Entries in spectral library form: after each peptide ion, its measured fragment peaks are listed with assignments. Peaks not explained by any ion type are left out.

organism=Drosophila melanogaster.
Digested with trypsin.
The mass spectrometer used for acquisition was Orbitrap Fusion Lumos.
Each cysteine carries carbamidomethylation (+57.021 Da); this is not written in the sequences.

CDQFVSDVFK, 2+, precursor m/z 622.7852
120.080	8	Imm-F
129.102	9	y1-H2O
133.042	18	a1
147.113	15	y1
244.090	15	internal-DQ
276.064	41	b2
294.181	31	y2
393.249	16	y3
404.124	49	b3
595.309	95	y5
613.776	19	precursor-H2O++
614.269	17	precursor-NH3++
694.377	74	y6
841.444	100	y7
952.480	48	y8-NH3
969.501	46	y8
1084.533	23	y9
Estimated confidence: 0.99

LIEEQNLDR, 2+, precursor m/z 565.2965
175.118	7	y1
199.180	33	a2
215.139	2	internal-IE-CO
227.175	9	b2
243.136	2	internal-IE
290.147	6	y2
356.214	2	b3
403.235	2	y3
500.251	2	y4-NH3
517.276	6	y4
628.313	2	y5-NH3
645.336	7	y5
756.362	2	y6-H2O
774.377	19	y6
885.408	7	y7-H2O
886.400	5	y7-NH3
903.415	100	y7
1016.488	9	y8
Estimated confidence: 0.99

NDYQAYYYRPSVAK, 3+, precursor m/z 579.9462
147.112	5	y1
202.081	13	a2
218.149	5	y2
230.076	18	b2
363.163	7	internal-YQA
393.139	11	b3
501.305	8	y5
573.799	15	y9++
820.472	15	y7
983.523	30	y8
1146.594	18	y9
1217.615	100	y10
1327.664	38	y11-H2O
1328.667	48	y11-NH3
1345.687	41	y11
1508.741	68	y12
Estimated confidence: 0.99